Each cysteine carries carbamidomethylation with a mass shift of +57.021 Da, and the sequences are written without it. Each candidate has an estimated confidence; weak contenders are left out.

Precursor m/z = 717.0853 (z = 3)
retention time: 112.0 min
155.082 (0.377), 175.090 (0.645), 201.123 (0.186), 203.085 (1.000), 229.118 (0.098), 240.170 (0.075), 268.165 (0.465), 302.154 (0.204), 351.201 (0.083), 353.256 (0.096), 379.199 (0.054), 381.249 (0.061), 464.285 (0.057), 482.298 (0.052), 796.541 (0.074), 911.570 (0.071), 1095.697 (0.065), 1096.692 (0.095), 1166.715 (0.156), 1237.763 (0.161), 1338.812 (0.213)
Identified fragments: 796.541 y7, 911.570 y8 +D, 1095.697 y10 +AL, 1237.763 y12 +AA, 1338.812 y13 +T, 203.085 b2 +AM, 302.154 b3 +V, 175.090 a2, 155.082 internal PG, 201.123 internal VE-CO, 229.118 internal VE, 268.165 internal PGL, 381.249 internal PGLI, 482.298 internal PGLIT
Putative IDs:
* AMVEPGLITAAALDAVRPLIK [90%]
Molecular formula: C97H169N25O27S
Monoisotopic mass: 2148.2340 Da
Precursor mass error: +0.0 ppm

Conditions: The material is from Microbacterium sp. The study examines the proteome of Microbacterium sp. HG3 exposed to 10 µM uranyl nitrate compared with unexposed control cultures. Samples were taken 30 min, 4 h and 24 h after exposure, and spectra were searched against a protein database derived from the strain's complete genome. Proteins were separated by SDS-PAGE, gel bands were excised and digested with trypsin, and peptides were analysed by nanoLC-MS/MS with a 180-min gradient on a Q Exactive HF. Cleaved with trypsin. MS/MS acquired on Q Exactive HF.